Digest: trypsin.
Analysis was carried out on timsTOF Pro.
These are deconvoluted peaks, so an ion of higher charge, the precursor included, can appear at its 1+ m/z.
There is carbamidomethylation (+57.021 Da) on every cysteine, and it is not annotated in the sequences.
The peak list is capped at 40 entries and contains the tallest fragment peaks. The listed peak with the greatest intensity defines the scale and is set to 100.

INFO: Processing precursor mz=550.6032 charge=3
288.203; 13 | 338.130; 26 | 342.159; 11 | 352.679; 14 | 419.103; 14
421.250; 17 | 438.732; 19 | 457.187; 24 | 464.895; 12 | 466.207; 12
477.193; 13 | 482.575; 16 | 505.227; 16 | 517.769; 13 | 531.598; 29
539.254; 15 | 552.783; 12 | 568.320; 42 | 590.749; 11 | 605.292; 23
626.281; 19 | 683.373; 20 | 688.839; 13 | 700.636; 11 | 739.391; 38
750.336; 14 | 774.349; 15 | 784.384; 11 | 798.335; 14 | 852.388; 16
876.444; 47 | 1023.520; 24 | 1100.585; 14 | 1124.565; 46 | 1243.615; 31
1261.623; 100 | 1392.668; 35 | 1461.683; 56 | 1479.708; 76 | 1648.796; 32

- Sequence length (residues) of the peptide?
  14 residues long.

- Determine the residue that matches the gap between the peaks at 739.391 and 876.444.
  The gap comes to 137.053. The residue that fits is histidine (H), residue mass 137.059.

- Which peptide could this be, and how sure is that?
  1) GLSMHTFHGNFFVR (confidence 99%)

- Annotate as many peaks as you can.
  {"342.159": "int. FHG", "421.250": "y3", "438.732": "y7²⁺", "457.187": "int. SMHT", "464.895": "y11³⁺", "466.207": "int. GNFF", "531.598": "y13³⁺", "568.320": "y4", "739.391": "y6", "774.349": "b7", "876.444": "y7", "1023.520": "y8", "1124.565": "y9", "1243.615": "y10-H2O", "1261.623": "y10", "1392.668": "y11", "1461.683": "y12-H2O", "1479.708": "y12"}